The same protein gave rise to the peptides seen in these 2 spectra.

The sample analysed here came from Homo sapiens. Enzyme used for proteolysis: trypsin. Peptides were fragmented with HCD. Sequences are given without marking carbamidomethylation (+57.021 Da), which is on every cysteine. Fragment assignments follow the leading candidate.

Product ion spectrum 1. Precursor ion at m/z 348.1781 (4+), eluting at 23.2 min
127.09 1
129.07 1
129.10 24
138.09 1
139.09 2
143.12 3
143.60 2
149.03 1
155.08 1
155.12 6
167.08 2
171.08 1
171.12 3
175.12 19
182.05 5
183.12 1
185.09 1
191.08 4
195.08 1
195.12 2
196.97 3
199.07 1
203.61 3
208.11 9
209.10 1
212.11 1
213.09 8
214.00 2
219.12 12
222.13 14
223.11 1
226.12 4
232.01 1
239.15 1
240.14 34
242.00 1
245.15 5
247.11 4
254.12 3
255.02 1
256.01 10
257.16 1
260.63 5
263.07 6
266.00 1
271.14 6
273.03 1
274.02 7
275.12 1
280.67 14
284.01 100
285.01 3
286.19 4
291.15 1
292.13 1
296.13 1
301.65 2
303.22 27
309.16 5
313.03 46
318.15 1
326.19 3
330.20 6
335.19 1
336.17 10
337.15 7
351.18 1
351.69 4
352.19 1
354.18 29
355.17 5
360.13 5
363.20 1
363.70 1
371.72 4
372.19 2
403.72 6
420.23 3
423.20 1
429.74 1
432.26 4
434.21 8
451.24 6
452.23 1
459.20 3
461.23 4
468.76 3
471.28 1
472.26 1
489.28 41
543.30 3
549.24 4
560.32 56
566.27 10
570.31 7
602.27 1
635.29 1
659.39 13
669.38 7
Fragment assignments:
175.12 y1+ +R
303.22 y2+ +K
432.26 y3+ +E
489.28 y4+ +G
245.15 y4++
560.32 y5+ +A
280.67 y5++
659.39 y6+ +V
330.20 y6++
403.72 y7++ +M[Oxidation]
461.23 y8++ +D
286.19 y2-NH3+
143.60 y2-NH3++
471.28 y4-H2O+
472.26 y4-NH3+
543.30 y5-NH3+
371.72 y7-CH4SO++
452.23 y8-H2O++
240.14 b2-H2O+
354.18 b3-H2O+
451.24 b4-H2O+
226.12 b4-H2O++
566.27 b5-H2O+
318.15 internal M[Oxidation]VA
360.13 internal PDM[Oxidation]
459.20 internal PDM[Oxidation]V
Suggested sequence: EKNPDM[Oxidation]VAGEKR [0.99]

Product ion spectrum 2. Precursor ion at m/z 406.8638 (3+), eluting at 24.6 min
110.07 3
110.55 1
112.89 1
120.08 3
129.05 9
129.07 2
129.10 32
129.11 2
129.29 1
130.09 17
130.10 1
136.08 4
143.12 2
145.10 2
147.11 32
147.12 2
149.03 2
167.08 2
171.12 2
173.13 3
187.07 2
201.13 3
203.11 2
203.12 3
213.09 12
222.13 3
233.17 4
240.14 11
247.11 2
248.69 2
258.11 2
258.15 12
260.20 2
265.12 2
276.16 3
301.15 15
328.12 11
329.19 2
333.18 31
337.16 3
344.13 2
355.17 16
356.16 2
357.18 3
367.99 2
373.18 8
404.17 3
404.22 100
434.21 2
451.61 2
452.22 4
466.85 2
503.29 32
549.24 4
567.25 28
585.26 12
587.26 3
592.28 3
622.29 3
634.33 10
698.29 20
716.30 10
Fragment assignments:
147.11 y1+ +K
276.16 y2+ +E
333.18 y3+ +G
404.22 y4+ +A
503.29 y5+ +V
634.33 y6+ +M
258.15 b2+ +EK
373.18 b3+ +N[Deamidated]
585.26 b5+ +PD
716.30 b6+ +M
129.10 y1-H2O+
130.09 y1-NH3+
240.14 b2-H2O+
355.17 b3-H2O+
452.22 b4-H2O+
567.25 b5-H2O+
698.29 b6-H2O+
129.07 internal AG
143.12 internal VA-CO
171.12 internal VA
187.07 internal GE
213.09 internal N[Deamidated]P
328.12 internal N[Deamidated]PD
344.13 internal PDM
357.18 internal VAGE
Suggested sequence: EKN[Deamidated]PDMVAGEK [0.99]

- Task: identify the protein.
  Eukaryotic translation initiation factor 2 subunit 2 (EIF2S2, P20042).

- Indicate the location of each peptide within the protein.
  EKNPDMVAGEK (189-199), EKNPDMVAGEKR (189-200).

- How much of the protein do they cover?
  12 of 333 amino acid residues (4%).